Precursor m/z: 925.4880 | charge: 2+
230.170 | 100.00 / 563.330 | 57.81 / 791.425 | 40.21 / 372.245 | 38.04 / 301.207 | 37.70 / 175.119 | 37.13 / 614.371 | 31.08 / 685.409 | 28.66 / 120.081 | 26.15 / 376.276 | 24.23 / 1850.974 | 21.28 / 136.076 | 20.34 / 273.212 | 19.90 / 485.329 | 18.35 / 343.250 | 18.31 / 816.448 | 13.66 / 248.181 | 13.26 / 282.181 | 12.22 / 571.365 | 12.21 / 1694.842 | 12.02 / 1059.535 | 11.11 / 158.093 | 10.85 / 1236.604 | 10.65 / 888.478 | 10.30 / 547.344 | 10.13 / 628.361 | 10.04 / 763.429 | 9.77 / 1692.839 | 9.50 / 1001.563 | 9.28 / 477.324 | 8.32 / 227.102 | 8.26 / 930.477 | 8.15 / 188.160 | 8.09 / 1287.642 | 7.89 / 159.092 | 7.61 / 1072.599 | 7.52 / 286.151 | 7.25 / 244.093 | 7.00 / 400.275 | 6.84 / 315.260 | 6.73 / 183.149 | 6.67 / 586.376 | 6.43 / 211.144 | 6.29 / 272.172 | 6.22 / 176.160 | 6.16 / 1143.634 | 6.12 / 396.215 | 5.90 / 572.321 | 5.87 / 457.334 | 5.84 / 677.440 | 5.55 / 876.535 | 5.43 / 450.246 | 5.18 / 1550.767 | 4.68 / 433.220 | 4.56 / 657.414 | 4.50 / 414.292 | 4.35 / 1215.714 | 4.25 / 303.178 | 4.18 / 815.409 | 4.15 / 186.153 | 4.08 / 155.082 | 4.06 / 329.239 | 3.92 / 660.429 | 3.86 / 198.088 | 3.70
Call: [TMT6plex]-AALEAMNELDLFGAR
Match probability: 99%
Modifications: a TMT 6/10/11-plex tag on the N-terminus; Theoretical neutral mass: 1848.9607 Da; Mass error: +0.4 ppm; Intensity explained: 56%; Backbone bonds with an ion: 11 of 14; Measured neutral mass: 1848.961 Da; Residues the ladder does not order: N7-E8, L9-D10, G13-A14
Peaks accounted for:
  230.170 cleaved tag
  563.330 y5+
  372.245 b2+
  301.207 b1+
  175.119 y1+
  614.371 b4+
  685.409 b5+
  120.081 F immonium
  273.212 a1+
  485.329 b3+
  816.448 b6+
  1059.535 b8+
  158.093 y1-NH3+
  1236.604 y11+
  1287.642 b10+
  286.151 y3-NH3+
  244.093 internal NE
  586.376 a4+
  457.334 a3+
  450.246 y4+
  433.220 y4-NH3+
  657.414 a5+
  303.178 y3+

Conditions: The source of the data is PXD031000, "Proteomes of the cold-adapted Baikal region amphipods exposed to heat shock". The study compares the proteome response to acute heat shock in three amphipod species, two cold-adapted endemics and one widespread Holarctic species. Animals acclimated at 6 °C were exposed to 24.6 °C or kept at 6 °C for 24 h, with additional pre-exposure controls and a pooled reference, multiplexed by TMT 10-plex labelling. The sample: organism: Eulimnogammarus cyaneus; material: whole body; mixed conditions: heat shock (24.6 °C, 24 h), control 6 °C before and after exposition, pooled reference. For digestion, trypsin was used. Mass spectrometer: Q Exactive. Where isotope peaks gave a fragment's charge, it was converted to its singly charged m/z.